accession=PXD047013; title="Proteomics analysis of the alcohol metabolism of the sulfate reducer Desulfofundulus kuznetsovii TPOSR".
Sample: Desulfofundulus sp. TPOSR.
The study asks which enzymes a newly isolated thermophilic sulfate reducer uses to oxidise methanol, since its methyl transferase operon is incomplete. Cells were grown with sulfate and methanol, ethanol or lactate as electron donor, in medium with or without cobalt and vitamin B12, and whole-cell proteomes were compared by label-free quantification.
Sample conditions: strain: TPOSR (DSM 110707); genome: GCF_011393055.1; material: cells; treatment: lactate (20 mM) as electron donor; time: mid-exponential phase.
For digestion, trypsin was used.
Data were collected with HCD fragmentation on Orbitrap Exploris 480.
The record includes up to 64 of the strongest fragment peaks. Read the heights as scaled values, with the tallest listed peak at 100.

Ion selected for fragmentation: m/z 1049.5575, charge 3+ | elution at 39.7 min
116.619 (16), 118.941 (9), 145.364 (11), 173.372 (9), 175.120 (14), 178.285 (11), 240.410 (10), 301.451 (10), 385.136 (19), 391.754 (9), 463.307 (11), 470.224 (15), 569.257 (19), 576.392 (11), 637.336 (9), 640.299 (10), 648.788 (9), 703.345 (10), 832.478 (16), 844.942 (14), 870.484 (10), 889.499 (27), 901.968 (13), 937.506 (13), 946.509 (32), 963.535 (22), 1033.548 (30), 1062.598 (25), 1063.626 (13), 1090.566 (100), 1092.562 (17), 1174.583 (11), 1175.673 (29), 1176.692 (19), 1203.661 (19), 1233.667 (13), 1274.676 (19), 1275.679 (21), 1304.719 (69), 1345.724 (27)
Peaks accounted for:
175.12	y1 +R
832.48	y8
889.50	y9 +G
946.51	y10 +G
1033.55	y11 +S
1090.57	y12 +G
1203.66	y13 +I
1274.68	y14 +A
1345.72	y15 +A
1092.56	y23^2
463.31	b4
576.39	b5 +L
963.54	b10
1062.60	b11 +V
1175.67	b12 +I
1304.72	b13 +E
844.94	b17^2
385.14	internal PDDG
569.26	internal PDDGIA
1275.68	y14 isotope
Sequences that fit:
1. HLLVLSGGGEVIEPDDGIAAIGSGGPYALAAAR [99%]
Modifications: none
Precursor mass error: +3.1 ppm
Share of listed intensity explained: 70%
Bond coverage: 16 of 32
From protein: ATP-dependent protease subunit HslV (hslV, A0A1M6EY26)
Precursor neutral mass: 3145.651 Da